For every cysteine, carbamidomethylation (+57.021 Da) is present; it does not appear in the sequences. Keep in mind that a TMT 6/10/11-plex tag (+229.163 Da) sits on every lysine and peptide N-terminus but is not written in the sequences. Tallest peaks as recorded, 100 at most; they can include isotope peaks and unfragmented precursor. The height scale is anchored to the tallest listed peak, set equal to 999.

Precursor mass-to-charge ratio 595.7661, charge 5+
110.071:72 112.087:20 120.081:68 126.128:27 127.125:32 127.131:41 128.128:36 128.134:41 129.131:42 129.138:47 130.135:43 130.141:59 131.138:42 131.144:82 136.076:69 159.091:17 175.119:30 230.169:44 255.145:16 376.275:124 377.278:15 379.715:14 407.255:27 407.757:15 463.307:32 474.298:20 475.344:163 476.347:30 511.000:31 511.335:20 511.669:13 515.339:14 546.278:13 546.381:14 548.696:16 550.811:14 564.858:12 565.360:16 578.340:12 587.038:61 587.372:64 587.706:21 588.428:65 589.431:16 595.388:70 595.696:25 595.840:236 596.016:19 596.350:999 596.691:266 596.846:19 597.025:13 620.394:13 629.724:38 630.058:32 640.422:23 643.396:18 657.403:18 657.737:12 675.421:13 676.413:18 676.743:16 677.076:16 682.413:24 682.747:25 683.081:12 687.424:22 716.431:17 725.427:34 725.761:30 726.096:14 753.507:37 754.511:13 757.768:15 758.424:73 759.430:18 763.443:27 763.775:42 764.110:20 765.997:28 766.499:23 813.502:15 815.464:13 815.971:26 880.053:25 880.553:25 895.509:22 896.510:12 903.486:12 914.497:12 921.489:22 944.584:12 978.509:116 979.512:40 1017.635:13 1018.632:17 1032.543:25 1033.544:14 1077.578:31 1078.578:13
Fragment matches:
376.275: y1
475.344: y2
588.428: y3
763.775: y18+++
765.997: b9++
511.000: b9+++
548.696: b10+++
880.053: b11++
587.038: b11+++
629.724: b12+++
682.413: b14+++
725.427: b15+++
763.443: b16+++
110.071: imm(H)
112.087: imm(R-NH3)
230.169: cleaved tag
126.128: reporter
127.125: reporter
127.131: reporter
128.128: reporter
128.134: reporter
129.131: reporter
129.138: reporter
130.135: reporter
130.141: reporter
131.138: reporter
131.144: reporter
377.278: y1 iso1
476.347: y2 iso1
511.335: b9+++ iso1
511.669: b9+++ iso2
587.372: b11+++ iso1
587.706: b11+++ iso2
589.431: y3 iso1
630.058: b12+++ iso1
682.747: b14+++ iso1
683.081: b14+++ iso2
725.761: b15+++ iso1
726.096: b15+++ iso2
764.110: y18+++ iso1
766.499: b9++ iso1
880.553: b11++ iso1
Proposed peptide: VKLERPVIHIDQTGENVIVK (near certain)
Molecular formula: C126[13C]12H235N32[15N]3O36
Theoretical neutral mass: 2973.7948 Da
Precursor error: -0.2 ppm
Explained intensity: 37%
Bond coverage: 11 of 19
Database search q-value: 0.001
Taxon: Mus musculus
Residues whose order the peaks leave open: V1-K2, L3-H9, T13-G14

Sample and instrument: Organism of origin: Mus musculus. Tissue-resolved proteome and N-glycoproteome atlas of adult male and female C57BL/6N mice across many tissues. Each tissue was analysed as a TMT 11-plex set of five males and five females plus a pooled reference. Conditions of this sample: strain: C57BL/6N; sex: male and female mixed in TMT set. Proteolysis was carried out with trypsin. Fragmentation was carried out by HCD, with Orbitrap Exploris 240 as the instrument.